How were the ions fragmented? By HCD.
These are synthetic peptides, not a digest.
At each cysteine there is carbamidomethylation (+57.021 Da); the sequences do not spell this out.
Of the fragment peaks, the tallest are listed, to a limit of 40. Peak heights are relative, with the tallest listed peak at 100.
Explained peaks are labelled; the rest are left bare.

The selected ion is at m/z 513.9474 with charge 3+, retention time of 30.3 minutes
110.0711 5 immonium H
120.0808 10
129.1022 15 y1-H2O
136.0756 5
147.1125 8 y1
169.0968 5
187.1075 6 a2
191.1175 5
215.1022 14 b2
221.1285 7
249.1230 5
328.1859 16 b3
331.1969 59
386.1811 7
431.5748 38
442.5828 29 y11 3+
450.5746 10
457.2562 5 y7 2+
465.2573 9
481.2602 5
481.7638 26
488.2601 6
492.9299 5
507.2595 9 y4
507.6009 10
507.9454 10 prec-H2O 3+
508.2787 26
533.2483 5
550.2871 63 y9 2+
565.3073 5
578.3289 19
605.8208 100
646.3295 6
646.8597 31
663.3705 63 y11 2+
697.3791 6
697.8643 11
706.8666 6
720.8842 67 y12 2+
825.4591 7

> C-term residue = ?
Lysine, K.

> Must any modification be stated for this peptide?
Nope.

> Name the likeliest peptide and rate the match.
VDILGERHLVTCK 99%